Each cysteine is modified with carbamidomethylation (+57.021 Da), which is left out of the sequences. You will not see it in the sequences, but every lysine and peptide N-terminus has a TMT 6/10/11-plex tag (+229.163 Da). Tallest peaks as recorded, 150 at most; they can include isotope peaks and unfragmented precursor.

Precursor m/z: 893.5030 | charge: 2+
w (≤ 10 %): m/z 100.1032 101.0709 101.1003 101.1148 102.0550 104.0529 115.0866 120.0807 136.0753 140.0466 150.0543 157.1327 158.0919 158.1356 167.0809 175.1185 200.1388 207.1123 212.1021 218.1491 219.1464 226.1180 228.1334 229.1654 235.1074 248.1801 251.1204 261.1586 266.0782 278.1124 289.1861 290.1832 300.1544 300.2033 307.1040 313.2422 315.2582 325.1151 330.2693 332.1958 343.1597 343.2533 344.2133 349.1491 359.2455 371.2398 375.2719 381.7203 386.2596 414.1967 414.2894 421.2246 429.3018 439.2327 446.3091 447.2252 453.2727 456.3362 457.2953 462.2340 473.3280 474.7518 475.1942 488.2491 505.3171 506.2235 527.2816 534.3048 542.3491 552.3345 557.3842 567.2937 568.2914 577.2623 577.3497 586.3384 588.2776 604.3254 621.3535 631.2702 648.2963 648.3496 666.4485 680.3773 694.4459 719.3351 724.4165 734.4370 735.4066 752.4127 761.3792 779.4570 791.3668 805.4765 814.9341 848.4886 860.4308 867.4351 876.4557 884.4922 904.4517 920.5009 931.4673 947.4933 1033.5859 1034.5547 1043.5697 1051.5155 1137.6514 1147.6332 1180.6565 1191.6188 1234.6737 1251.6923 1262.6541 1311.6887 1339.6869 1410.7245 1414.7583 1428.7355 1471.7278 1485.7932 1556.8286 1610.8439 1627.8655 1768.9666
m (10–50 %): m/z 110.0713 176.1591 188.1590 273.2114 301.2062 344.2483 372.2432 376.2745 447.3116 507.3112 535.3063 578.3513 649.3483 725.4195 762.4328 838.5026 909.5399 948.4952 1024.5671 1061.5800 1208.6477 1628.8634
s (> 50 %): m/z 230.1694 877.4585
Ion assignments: [(376.2745, "y1"), (447.3116, "y2"), (578.3513, "y3"), (725.4195, "y4"), (838.5026, "y5"), (909.5399, "y6"), (1024.5671, "y7"), (1137.6514, "y8"), (1251.6923, "y9"), (1414.7583, "y10"), (1485.7932, "y11"), (301.2062, "b1"), (372.2432, "b2"), (535.3063, "b3"), (649.3483, "b4"), (762.4328, "b5"), (877.4585, "b6"), (948.4952, "b7"), (1061.5800, "b8"), (1208.6477, "b9"), (1339.6869, "b10"), (1410.7245, "b11"), (359.2455, "y1-NH3"), (429.3018, "y2-H2O"), (1234.6737, "y9-NH3"), (860.4308, "b6-NH3"), (931.4673, "b7-NH3"), (1043.5697, "b8-H2O"), (1191.6188, "b9-NH3"), (273.2114, "a1"), (344.2483, "a2"), (507.3112, "a3"), (621.3535, "a4"), (734.4370, "a5"), (920.5009, "a7"), (1033.5859, "a8"), (1180.6565, "a9"), (1311.6887, "a10"), (884.4922, "prec-H2O 2+"), (200.1388, "int. NI-CO"), (207.1123, "int. AY-CO"), (228.1334, "int. NI"), (235.1074, "int. AY"), (261.1586, "int. IF"), (278.1124, "int. YN"), (300.1544, "int. IDA"), (332.1958, "int. AIF"), (343.1597, "int. NID"), (349.1491, "int. AYN"), (414.1967, "int. NIDA"), (447.2252, "int. DAIF"), (462.2340, "int. AYNI"), (506.2235, "int. YNID"), (104.0529, "Imm-M"), (120.0807, "Imm-F"), (136.0753, "Imm-Y"), (230.1694, "cleaved tag")]
Putative IDs:
1) AAYNIDAIFMAK - confident
PTMs: only the fixed ones
Formula: C77[13C]8H134N16[15N]2O21S
Theoretical neutral mass: 1784.9901 Da
Precursor mass error: +0.8 ppm
Backbone bonds with an ion: 11 of 11
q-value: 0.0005
Taxon: Nematostella vectensis
Neutral mass: 1784.991 Da
Residues the ladder does not order: none

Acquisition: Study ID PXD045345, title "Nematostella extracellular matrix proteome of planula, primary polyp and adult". organism=Nematostella vectensis. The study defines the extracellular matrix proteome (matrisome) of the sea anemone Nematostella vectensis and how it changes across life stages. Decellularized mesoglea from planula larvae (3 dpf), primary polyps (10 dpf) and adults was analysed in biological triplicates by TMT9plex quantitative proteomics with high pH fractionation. Sample conditions: material: decellularized mesoglea (extracellular matrix). The proteins had been digested by trypsin. MS/MS acquired on Q Exactive.